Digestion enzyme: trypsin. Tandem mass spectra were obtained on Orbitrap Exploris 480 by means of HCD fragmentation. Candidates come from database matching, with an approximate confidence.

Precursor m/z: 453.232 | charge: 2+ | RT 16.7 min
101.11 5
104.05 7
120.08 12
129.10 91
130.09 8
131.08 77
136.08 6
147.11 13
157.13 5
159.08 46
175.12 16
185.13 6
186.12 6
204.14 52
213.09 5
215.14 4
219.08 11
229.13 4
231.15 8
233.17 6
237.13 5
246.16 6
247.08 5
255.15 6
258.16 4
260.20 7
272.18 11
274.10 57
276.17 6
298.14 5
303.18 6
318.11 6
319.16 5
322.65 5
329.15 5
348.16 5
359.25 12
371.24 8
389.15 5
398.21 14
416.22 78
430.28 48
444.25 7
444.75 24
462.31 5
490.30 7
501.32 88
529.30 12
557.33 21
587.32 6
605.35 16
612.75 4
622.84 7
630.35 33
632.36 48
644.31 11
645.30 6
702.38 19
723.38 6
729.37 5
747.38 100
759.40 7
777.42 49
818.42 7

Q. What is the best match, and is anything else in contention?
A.
1) SADMAALAR (high)

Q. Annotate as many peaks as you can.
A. imm M (104.05) | a2 (131.08) | int(AL-CO) (157.13) | b2 (159.08) | y1 (175.12) | int(AL) (185.13) | int(DM-CO) (219.08) | y2-NH3 (229.13) | y2 (246.16) | int(DM) (247.08) | b3 (274.10) | int(ADM) (318.11) | y3 (359.25) | int(ADMA) (389.15) | y4 (430.28) | y5 (501.32) | y6 (632.36) | y7-H2O (729.37) | y7 (747.38) | y8 (818.42)

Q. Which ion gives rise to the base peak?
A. The signal at m/z 747.38 is annotated y7: the last 7 residues (DMAALAR), charge 1+.

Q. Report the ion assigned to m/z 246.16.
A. Ion y2 is the peak at m/z 246.16: the last 2 residues (AR), charge 1+.

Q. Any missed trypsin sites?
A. No site was missed.